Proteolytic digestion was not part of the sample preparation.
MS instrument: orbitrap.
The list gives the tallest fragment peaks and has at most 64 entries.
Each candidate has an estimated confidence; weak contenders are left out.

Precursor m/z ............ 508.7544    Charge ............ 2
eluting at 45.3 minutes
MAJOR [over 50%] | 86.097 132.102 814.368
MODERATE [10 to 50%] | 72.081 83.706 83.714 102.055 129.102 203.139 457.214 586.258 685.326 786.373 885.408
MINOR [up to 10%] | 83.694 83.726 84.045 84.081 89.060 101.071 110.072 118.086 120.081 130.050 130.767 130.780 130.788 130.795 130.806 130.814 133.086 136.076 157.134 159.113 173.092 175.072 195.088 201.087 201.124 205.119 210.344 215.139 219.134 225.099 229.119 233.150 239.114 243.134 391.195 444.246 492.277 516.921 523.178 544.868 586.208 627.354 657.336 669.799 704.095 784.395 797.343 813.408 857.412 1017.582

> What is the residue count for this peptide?
Residues: 9.

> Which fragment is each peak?
132.102,y1 +L
203.139,y2 +A
457.214,b4
586.258,b5 +E
685.326,b6 +V
814.368,b7 +E
885.408,b8 +A
797.343,b7-NH3
786.373,a7
857.412,a8
173.092,int. EA-CO
201.087,int. EA
201.124,int. EV-CO
229.119,int. EV
72.081,imm. V
84.045,imm. E-H2O
86.097,imm. L/I
102.055,imm. E

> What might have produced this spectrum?
NRADEVEAL (very strong)

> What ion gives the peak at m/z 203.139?
That peak, m/z 203.139, is y2: the last 2 residues (AL), charge 1+.